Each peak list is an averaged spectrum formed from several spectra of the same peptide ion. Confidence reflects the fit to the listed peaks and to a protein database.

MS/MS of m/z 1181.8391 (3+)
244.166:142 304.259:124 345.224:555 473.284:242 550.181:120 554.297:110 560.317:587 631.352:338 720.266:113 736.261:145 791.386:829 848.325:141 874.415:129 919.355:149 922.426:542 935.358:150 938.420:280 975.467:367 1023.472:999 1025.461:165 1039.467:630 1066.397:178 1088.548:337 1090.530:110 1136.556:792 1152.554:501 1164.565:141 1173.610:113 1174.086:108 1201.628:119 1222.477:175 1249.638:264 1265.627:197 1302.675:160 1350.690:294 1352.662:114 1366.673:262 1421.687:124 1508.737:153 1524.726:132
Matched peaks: y3 +GLR = 345.224, y4 +Q = 473.284, y5 +S = 560.317, y6 +A = 631.352, y7 +C(+57.02) = 791.386, y8 +M = 922.426, y9 +T = 1023.472, y10 +L = 1136.556, y11 +L = 1249.638, y12 +T = 1350.690, b5 = 550.181, b6 +W = 736.261, b8 +QA = 935.358, b9 +M = 1066.397, b11 +GV = 1222.477
Top candidate: GSM(+15.99)EEWQAMGVMNYEM(+15.99)ESATLLTMC(+57.02)ASQGLR, 45% / GSM(+15.99)EEWQAMGVM(+15.99)NYEMESATLLTMC(+57.02)ASQGLR, 30% / GSMEEWQAM(+15.99)GVMNYEM(+15.99)ESATLLTMC(+57.02)ASQGLR, 10% / GSMEEWQAM(+15.99)GVM(+15.99)NYEMESATLLTMC(+57.02)ASQGLR, 5%
Taxon: Escherichia coli

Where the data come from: The biological material was derived from Escherichia coli. Fragmented using HCD.